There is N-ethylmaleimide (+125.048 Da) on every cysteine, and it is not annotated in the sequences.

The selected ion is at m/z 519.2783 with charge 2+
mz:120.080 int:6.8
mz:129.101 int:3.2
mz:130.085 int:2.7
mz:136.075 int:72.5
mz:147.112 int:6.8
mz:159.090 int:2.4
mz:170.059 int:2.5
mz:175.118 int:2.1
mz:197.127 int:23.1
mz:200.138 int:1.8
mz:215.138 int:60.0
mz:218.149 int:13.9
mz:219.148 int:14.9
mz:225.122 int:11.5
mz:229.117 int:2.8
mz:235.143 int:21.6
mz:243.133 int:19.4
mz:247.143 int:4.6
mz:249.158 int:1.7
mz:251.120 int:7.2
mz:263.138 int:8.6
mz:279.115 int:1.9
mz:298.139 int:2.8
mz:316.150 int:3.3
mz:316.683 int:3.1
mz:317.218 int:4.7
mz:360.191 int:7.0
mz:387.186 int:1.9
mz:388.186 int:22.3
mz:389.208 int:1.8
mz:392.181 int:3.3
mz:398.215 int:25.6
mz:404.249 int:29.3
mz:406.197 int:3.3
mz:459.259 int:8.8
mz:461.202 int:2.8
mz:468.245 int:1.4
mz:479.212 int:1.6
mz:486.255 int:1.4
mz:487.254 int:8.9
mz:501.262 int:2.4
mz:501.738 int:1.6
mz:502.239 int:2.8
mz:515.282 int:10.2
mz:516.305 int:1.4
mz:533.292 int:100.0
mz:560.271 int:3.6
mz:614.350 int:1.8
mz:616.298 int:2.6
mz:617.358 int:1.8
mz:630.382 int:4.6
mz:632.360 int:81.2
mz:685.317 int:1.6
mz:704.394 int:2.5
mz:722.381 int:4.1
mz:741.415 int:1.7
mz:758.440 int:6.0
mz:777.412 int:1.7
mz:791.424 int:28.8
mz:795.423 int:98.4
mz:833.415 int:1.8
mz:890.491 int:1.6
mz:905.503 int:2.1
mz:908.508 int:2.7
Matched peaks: y1+ (147.112), y2+ (218.149), y3+ (317.218), y4+ (404.249), y5+ (533.292), y6+ (632.360), y6++ (316.683), y7+ (795.423), y7++ (398.215), y8+ (908.508), b2+ (243.133), b3+ (406.197), y1-H2O+ (129.101), y1-NH3+ (130.085), y2-H2O+ (200.138), y5-H2O+ (515.282), y6-H2O+ (614.350), y7-H2O+ (777.412), y7-H2O++ (389.208), y8-H2O+ (890.491), b2-H2O+ (225.122), b3-H2O+ (388.186), b4-H2O+ (487.254), b5-H2O+ (616.298), a2+ (215.138), internal VE (229.117), internal YV-CO (235.143), internal YV (263.138), internal VES-H2O (298.139), internal VES (316.150), internal ESVA (387.186), internal YVE (392.181), internal YVES (479.212), immonium Y (136.075)
Peptide matches:
  ELYVESVAK	99%
PTMs: none
Chemical formula: C47H76N10O16
Monoisotopic mass: 1036.5441 Da
Intensity explained: 80%
Bond coverage: 8 of 8

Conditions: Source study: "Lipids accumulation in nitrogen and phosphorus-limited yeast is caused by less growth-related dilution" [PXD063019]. Organisms in this study: Yarrowia lipolytica and Rhodotorula toruloides. Conditions of this sample: strain: IFO0880; material: cells; method: label-free data-dependent acquisition, Orbitrap Fusion Lumos. For digestion, trypsin was used. Peptide fragmentation: HCD.